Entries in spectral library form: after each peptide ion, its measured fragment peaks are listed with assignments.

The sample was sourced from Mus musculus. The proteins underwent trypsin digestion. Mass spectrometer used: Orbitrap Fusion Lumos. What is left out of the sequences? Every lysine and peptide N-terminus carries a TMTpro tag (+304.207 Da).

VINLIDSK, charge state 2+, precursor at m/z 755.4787
-----
173.15 24
179.17 21
200.14 17 "int(IN-CO)"
228.13 60 "int(IN)"
230.17 287
232.18 44
233.18 104
248.19 25
304.21 11
304.23 24
305.21 336 "tag ion"
309.19 12
317.18 18
319.19 10
341.22 60 "int(INL)"
376.29 413 "a1+"
388.29 67
403.28 19
404.28 999 "b1+"
445.24 41
451.32 228 "y1+"
489.37 40 "a2+"
498.26 12
517.37 399 "b2+"
517.41 12
520.34 15 "y2-H2O+"
534.39 18
537.35 17
538.35 722 "y2+"
558.32 20
565.36 27
572.35 13
603.41 44 "a3+"
611.35 12
631.41 497 "b3+"
633.39 12
635.37 21 "y3-H2O+"
653.38 429 "y3+"
663.37 13
678.45 16
700.50 14
716.50 128 "a4+"
721.45 14
744.49 498 "b4+"
746.47 54 "p-H2O++"
764.42 12
766.46 282 "y4+"
776.45 24
812.46 13
812.55 12
817.48 15
821.52 18
829.58 51 "a5+"
832.45 10
838.47 20
857.58 278 "b5+"
877.51 12
879.55 159 "y5+"
889.53 11
946.54 14
955.58 21 "b6-NH3+"
972.60 388 "b6+"
972.72 12
975.58 19 "y6-H2O+"
993.59 255 "y6+"
1004.56 21
1041.63 14 "b7-H2O+"
1050.62 11
1059.64 71 "b7+"
1076.66 11
1077.65 46
1088.66 19 "y7-H2O+"
1106.67 285 "y7+"
1108.65 12
1116.65 18
1123.66 13
1125.67 24
1188.73 11
1189.67 11
1195.70 11
1199.71 26
1201.71 13
1205.74 73
1262.77 12
1277.77 30
1280.79 85
1319.79 14
1330.81 11
1331.80 42
1348.81 171
1349.81 368
1383.83 16
1492.93 116
-----
Certainty: 0.99

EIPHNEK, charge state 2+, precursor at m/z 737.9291
-----
110.07 49 "imm H"
114.34 13
115.29 18
120.45 17
122.60 15
122.64 16
156.13 21
173.15 23
173.74 19
175.12 116
178.31 26
179.17 21
213.95 24
230.17 228
235.12 92 "int(PH)"
305.21 205 "tag ion"
323.22 40
349.16 40 "int(PHN)"
388.29 71
393.25 25
393.70 23
406.21 23
406.26 135 "a1+"
406.29 23
416.23 60 "y4++"
433.25 27
434.26 999 "b1+"
434.29 36 "y1-NH3+"
451.32 254 "y1+"
461.30 26
467.41 27
478.20 75 "int(PHNE)"
496.21 39
519.35 159 "a2+"
539.29 26
547.34 630 "b2+"
574.07 29
580.36 115 "y2+"
591.29 30
644.39 28 "b3+"
645.33 46
674.31 29
694.41 361 "y3+"
699.35 31
728.93 30
753.46 51 "a4+"
767.38 67
771.39 69
781.45 116 "b4+"
831.46 133 "y4+"
842.43 37
895.49 54 "b5+"
910.51 31 "y5-H2O+"
911.49 36 "y5-NH3+"
912.46 38
928.52 954 "y5+"
928.62 49
1024.54 58 "b6+"
1041.60 45 "y6+"
1082.52 39
1105.51 26
1170.64 51
1245.69 44
1296.58 85
1300.58 42
1313.71 117
1314.71 255
1441.94 78
1456.71 102
-----
Certainty: 0.85
Lower-ranked matches: ELPHNEK 0.15

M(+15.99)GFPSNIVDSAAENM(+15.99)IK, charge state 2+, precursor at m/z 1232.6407
-----
125.35 33
125.57 33
143.74 33
154.39 35
163.55 36
174.15 43
175.12 188
181.60 49
194.06 40
208.42 39
230.17 346
232.18 78
276.22 135
305.21 305 "tag ion"
334.84 48
348.26 52
360.26 90
388.25 263
388.28 49
412.22 110 "int(PSNI)"
445.27 257 "b2-CH4SO+"
451.32 966 "y1+"
452.25 311 "b1+"
509.27 225 "b2+"
526.18 42
538.33 134
564.35 516
564.40 316 "y2+"
592.34 722 "b3-CH4SO+"
604.31 79
628.34 407 "a3+"
647.44 155 "y3-CH4SO+"
656.34 683 "b3+"
711.44 88 "y3+"
717.39 255
761.48 249 "y4-CH4SO+"
776.43 100 "b5-CH4SO+"
825.48 215 "y4+"
832.41 55
840.41 52
876.69 53
890.47 219 "b6-CH4SO+"
954.47 142 "b6+"
961.56 225 "y6-CH4SO+"
1003.55 205 "b7-CH4SO+"
1025.56 123 "y6+"
1035.54 81
1040.56 72
1067.55 143 "b7+"
1072.54 54
1084.03 59
1096.60 71 "y7+"
1102.61 185 "b8-CH4SO+"
1119.63 343 "y8-CH4SO+"
1133.62 62
1144.55 53
1146.54 71
1165.62 77 "y8-H2O+"
1177.07 259
1183.62 154 "y8+"
1192.13 87
1192.63 295
1194.12 61
1200.64 139 "p-CH4SO++"
1217.64 355 "b9-CH4SO+"
1247.02 61
1281.64 187 "b9+"
1298.65 93 "y9+"
1305.68 119
1333.72 135 "y10-CH4SO+"
1369.68 66
1376.72 118
1379.70 64
1397.73 108 "y10+"
1431.67 59
1446.79 62
1447.76 132
1511.76 70
1575.79 69 "b13-CH4SO+"
1641.74 54
1657.84 60
1690.85 79
1744.93 91 "y14-CH4SO+"
1745.93 234
1792.90 58
1809.93 222
2319.26 119
2337.27 999
2401.27 756
2447.21 154
-----
Certainty: 0.99